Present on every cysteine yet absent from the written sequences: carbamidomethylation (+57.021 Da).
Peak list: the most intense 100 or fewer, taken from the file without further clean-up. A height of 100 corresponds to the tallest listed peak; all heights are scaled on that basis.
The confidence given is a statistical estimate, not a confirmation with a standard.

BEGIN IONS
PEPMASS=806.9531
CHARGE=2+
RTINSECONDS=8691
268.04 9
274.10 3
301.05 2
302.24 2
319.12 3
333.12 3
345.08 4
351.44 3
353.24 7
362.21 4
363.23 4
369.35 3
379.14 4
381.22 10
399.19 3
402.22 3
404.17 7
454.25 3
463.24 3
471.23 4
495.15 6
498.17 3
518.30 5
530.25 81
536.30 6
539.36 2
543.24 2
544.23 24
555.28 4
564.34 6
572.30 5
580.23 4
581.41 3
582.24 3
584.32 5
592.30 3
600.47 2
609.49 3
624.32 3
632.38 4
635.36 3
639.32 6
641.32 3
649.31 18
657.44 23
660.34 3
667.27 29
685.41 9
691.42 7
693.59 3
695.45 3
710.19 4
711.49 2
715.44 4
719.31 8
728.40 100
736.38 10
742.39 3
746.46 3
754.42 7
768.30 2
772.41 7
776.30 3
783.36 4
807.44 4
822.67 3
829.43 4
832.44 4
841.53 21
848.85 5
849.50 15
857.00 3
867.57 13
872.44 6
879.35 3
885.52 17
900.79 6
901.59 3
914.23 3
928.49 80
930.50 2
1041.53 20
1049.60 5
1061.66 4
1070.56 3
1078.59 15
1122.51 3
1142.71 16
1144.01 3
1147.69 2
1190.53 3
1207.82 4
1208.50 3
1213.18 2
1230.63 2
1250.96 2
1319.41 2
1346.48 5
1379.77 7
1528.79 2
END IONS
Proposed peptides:
1) GIDGQTISLPLNGISK (99%)
PTMs: none; Formula: C70H121N19O24; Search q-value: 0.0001; Species: Leishmania donovani; Order taken from the database: G1-Q5, P10-L11, G13-I14, S15-K16
Explained peaks:
m/z 404.17: y4
m/z 518.30: y5
m/z 728.40: y7
m/z 841.53: y8
m/z 928.49: y9
m/z 1041.53: y10
m/z 1142.71: y11
m/z 471.23: b5
m/z 572.30: b6
m/z 685.41: b7
m/z 772.41: b8
m/z 885.52: b9
m/z 1379.77: b14
m/z 711.49: y7-NH3
m/z 268.04: b3-H2O
m/z 454.25: b5-NH3
m/z 555.28: b6-NH3
m/z 667.27: b7-H2O
m/z 754.42: b8-H2O
m/z 867.57: b9-H2O
m/z 1078.59: b11-NH3
m/z 544.23: a6
m/z 657.44: a7

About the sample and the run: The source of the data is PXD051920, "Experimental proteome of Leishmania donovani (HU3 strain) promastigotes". Sample: Leishmania donovani. Protease: trypsin. Instrument: LTQ Orbitrap Velos. Low-resolution MS/MS; allow 0.5 m/z on fragment masses.